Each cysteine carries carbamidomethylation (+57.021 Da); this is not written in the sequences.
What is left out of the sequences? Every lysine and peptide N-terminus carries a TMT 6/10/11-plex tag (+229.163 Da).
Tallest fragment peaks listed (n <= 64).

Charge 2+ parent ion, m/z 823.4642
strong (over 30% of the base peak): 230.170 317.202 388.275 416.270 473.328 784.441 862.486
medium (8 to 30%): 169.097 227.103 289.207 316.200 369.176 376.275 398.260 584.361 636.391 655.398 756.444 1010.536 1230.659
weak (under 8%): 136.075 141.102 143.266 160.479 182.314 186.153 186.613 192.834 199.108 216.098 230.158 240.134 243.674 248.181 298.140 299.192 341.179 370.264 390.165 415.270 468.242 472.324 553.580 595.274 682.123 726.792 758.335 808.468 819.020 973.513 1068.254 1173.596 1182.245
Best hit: SVPAAEPEYPK
Confidence: 0.99
Other candidates: none close
Monoisotopic mass: 1644.9129 Da
Mass error: +0.6 ppm
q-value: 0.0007
Protein match: Adenylate kinase 2, mitochondrial (AK2, P54819)
Stretches of unproven order: P3-A4, P7-E8
What each peak is:
473.328 y2
317.202 b1
416.270 b2
862.486 y5
230.170 tag ion
388.275 a2
784.441 b6
636.391 y3
1230.659 y9
655.398 b5
1010.536 b8
227.103 EP internal
584.361 b4
376.275 y1
289.207 a1
369.176 PAAE internal
756.444 a6
398.260 b2-H2O
169.097 PA internal
1173.596 b9
240.134 PAA internal
595.274 PAAEPE internal
136.075 Y immonium
973.513 y6-H2O
390.165 PEY internal
199.108 EP-CO internal
298.140 AEP internal
141.102 PA-CO internal

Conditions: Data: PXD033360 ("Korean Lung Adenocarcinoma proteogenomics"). Sampled organism(s): Homo sapiens. Cleavage enzyme: trypsin. The measurements used Q Exactive as the mass spectrometer and HCD for fragmentation.